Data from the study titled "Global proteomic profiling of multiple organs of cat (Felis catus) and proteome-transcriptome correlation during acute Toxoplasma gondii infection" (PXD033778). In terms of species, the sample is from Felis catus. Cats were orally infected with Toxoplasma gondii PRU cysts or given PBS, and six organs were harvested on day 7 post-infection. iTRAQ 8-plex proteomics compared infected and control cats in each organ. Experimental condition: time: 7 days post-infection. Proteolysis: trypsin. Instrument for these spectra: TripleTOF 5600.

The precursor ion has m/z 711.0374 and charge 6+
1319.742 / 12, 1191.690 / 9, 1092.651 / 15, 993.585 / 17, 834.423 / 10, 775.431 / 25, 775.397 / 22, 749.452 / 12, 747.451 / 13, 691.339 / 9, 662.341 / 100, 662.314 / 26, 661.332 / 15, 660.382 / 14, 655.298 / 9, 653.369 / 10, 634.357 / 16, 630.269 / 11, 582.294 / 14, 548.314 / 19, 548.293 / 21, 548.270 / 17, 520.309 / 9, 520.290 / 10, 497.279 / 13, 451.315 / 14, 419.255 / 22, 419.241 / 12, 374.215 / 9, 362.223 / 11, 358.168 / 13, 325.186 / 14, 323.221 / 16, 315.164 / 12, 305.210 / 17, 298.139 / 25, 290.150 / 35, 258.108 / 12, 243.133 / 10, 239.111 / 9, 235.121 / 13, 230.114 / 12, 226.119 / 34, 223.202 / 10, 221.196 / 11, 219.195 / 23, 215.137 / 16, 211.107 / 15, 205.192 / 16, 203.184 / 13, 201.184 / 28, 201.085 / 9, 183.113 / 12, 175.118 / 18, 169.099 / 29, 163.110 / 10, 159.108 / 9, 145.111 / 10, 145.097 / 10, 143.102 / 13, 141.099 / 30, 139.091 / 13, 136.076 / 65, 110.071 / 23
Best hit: (+304.21)-GGENIYPAELEDFFHTHPQVQEVQVVGVK(+304.21)DDR (90%)
Calculated monoisotopic mass: 4260.1701 Da
Backbone bonds with an ion: 11 of 31
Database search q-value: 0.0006
Residues the ladder does not order: G1-G2, Y6-V23, G27-V28, K29-D30
Fragment annotation:
ion	m/z
y1	175.12
y2	290.15
y4 2+	419.24
y6 2+	497.28
y7	1092.65
y8	1191.69
y9	1319.74
y9 2+	660.38
b2	419.26
b3	548.29
b4	662.34
b5	775.43
a3	520.31
int(PAE)	298.14
int(PQV)	325.19
immonium H	110.07
immonium Y	136.08
whole tag	305.21